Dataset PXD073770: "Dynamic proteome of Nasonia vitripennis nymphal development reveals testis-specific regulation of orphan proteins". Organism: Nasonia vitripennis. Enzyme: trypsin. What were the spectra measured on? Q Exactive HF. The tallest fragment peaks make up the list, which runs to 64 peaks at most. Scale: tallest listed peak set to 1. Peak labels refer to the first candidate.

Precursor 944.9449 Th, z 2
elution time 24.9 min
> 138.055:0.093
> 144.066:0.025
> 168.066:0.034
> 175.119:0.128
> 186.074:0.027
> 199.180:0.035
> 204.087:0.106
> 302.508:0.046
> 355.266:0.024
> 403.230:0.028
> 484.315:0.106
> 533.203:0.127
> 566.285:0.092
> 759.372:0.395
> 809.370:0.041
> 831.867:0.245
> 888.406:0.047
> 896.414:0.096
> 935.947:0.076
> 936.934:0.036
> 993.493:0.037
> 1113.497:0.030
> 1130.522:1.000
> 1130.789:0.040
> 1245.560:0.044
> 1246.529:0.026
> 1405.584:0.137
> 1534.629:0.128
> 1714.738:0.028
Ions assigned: y1 +R (175.119) | y3 +VE (403.230) | y4 +Y (566.285) | y6 +NE (809.370) | y7 +S (896.414) | y9 +PH (1130.522) | y10 +D (1245.560) | y11 +C[Carbamidomethyl] (1405.584) | y12 +E (1534.629) | y13++ +K (831.867) | y14++ +L (888.406) | b3 +LLK (355.266) | b4 +E (484.315) | b6 +C[Carbamidomethyl]D (759.372) | b8 +PH (993.493) | y9-NH3 (1113.497) | a2 (199.180) | prec-H2O++ (935.947) | KEC[Carbamidomethyl]D internal (533.203)
Sequence: LLKEC[Carbamidomethyl]DPHSNEYVER 99%
PTMs: carbamidomethylation on C5 | Chemical formula: C80H125N23O28S | Calculated monoisotopic mass: 1887.8785 Da | Backbone bonds with an ion: 11 of 14 | Organism: Nasonia vitripennis | Measured neutral mass: 1887.875 Da | Residues the ladder does not order: P7-H8, N10-E11, V13-E14